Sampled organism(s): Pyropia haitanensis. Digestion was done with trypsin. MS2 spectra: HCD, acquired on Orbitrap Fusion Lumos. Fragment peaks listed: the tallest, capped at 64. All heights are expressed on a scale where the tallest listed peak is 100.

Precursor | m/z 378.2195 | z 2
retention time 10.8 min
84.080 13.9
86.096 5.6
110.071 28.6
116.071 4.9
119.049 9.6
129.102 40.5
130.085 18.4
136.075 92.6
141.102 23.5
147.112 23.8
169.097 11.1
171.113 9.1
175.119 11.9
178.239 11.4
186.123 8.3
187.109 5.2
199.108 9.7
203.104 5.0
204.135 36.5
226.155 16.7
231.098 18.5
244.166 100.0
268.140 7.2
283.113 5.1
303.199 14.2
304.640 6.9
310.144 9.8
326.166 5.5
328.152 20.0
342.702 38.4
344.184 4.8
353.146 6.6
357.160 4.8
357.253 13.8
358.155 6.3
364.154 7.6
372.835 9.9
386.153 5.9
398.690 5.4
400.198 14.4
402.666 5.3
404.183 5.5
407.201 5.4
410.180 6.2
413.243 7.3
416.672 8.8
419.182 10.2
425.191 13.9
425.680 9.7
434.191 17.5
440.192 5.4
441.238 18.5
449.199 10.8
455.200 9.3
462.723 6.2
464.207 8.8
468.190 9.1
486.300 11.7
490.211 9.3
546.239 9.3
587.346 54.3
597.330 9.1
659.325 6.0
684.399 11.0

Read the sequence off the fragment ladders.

Precursor record: m/z 378.2195 | charge 2+ | neutral mass 754.424 Da.

In the y series, reading runs from the C-terminus and begins at water plus a proton (19.018):
y1 147.112: +128.094 = K
y2 244.166: +97.054 = P
y3 357.253: +113.087 = L/I
y4 486.300: +129.047 = E
y5 587.346: +101.046 = T
y6 684.399: +97.053 = P
Whole peptide (MH+) minus the last y ion: 71.03 = A

The peptide in the match is APTELPK, at 754.423 Da by calculation. Note that the steps do not separate L from I.

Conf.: 99%
Annotated peaks: K-NH3 immonium (84.080); L/I immonium (86.096); y1-H2O (129.102); y1-NH3 (130.085); a2 (141.102); y1 (147.112); b2 (169.097); y2-H2O (226.155); y2 (244.166); int PTE-H2O (310.144); int PTE (328.152); y6(2+) (342.702); int TEL (344.184); y3 (357.253); int PTEL (441.238); y4 (486.300); y5 (587.346); y6 (684.399)